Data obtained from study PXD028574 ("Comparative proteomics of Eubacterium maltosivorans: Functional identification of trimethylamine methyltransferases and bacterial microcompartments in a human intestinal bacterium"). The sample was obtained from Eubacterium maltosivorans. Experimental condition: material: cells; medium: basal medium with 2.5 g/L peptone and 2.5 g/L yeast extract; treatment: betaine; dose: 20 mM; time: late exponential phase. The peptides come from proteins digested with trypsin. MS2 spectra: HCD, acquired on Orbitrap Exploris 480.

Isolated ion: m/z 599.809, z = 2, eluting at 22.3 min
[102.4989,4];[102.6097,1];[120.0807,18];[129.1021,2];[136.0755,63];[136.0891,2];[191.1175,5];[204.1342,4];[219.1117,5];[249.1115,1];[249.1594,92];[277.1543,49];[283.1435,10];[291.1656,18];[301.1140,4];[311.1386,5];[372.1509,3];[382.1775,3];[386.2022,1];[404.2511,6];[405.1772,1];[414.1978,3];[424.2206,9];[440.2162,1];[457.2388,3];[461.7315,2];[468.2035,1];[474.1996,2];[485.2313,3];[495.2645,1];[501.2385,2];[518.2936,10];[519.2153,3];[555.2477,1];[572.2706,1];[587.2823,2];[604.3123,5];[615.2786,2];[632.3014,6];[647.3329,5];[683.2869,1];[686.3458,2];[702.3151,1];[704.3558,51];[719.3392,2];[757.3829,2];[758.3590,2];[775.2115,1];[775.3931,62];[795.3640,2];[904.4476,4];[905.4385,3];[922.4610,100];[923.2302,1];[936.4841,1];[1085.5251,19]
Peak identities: {"922.46": "y9", "249.16": "a2", "136.08": "Imm-Y", "775.39": "y8", "704.36": "y7", "277.15": "b2", "1085.53": "y10", "120.08": "Imm-F", "291.17": "y3", "283.14": "internal YF-CO", "518.29": "y5", "424.22": "b3", "404.25": "y4", "191.12": "internal FA-CO", "647.33": "y6", "311.14": "internal YF", "219.11": "internal FA", "301.11": "internal GEN", "904.45": "y9-H2O", "204.13": "y2", "372.15": "internal AGEN", "414.20": "internal GENI", "905.44": "y9-NH3", "382.18": "internal YFA", "129.10": "y1-H2O", "461.73": "y9(2+)", "795.36": "b7", "758.36": "y8-NH3", "686.35": "y7-H2O", "757.38": "y8-H2O", "405.18": "internal FAGE", "495.26": "b4"}
Putative peptide: IYFAGENISGK (0.99)
Molecular formula: C55H83N13O17 | Monoisotopic mass: 1197.6030 Da | Matched intensity: 92% | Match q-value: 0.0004 | Source protein: Glucose-6-phosphate isomerase (pgi, A0A4V1GLI7) | Position in protein: 108-118